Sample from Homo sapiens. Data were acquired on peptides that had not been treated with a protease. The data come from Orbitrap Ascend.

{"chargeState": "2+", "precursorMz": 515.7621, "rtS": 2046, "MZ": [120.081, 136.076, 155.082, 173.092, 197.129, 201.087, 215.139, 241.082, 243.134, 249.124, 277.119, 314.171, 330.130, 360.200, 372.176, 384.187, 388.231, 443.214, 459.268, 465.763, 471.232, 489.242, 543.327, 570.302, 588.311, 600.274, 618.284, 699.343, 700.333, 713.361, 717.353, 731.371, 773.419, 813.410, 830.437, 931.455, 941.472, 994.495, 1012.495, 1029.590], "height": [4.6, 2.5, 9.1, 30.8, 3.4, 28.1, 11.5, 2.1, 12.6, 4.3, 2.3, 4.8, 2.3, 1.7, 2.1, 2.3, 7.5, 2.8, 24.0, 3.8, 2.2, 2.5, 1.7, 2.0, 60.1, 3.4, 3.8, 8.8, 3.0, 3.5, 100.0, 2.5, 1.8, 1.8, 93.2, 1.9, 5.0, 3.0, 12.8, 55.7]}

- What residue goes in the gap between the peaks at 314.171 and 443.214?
  A residue mass of 129.043, that of glutamate (E), matches the observed gap of 129.043.

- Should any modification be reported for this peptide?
  Negative.

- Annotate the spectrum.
  388.231,y(3)
459.268,y(4)
588.311,y(5)
717.353,y(6)
830.437,y(7)
201.087,b(2)
314.171,b(3)
443.214,b(4)
570.302,y(5)-H2O
699.343,y(6)-H2O
700.333,y(6)-NH3
813.410,y(7)-NH3
941.472,y(8)-H2O
173.092,a(2)
215.139,int(EI-CO)
243.134,int(EI)
330.130,int(EEA)
372.176,int(EIE)
471.232,int(EANR)

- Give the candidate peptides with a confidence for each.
  AEIEEANRV, secure, 99%

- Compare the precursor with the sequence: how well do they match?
  We calculate m/z 515.7618, so the error is +0.5 ppm.